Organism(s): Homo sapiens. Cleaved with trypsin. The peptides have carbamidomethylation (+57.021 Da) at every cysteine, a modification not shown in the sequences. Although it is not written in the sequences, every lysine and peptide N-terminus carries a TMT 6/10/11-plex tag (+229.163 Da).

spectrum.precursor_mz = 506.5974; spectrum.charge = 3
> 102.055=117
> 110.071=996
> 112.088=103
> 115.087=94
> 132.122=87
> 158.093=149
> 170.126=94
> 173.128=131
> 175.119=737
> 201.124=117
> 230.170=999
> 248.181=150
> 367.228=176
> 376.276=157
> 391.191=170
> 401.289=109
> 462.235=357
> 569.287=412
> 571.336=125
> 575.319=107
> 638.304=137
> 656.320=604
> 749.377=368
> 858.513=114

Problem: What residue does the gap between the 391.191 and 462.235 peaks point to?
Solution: The peaks are 71.044 apart, matching alanine (A) with residue mass 71.037.

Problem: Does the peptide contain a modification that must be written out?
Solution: The answer is no.

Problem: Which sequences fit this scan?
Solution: {"HSDSISSLASER": "99%"}

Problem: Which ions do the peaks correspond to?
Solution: 102.055 imm. E; 110.071 imm. H; 112.088 imm. R-NH3; 158.093 y1-NH3; 173.128 internal SI-CO; 175.119 y1; 201.124 internal SI; 230.170 whole tag; 367.228 b1; 391.191 y3; 462.235 y4; 569.287 b3; 575.319 y5; 638.304 b4-H2O; 656.320 b4; 749.377 y7

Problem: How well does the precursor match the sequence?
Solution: That is an error of +1.3 ppm, since the calculated m/z is 506.5968.

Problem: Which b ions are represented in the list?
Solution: b1, b3 and b4.

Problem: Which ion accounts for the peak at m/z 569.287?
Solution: m/z 569.287 corresponds to b3, i.e. the first 3 residues (HSD), charge 1+.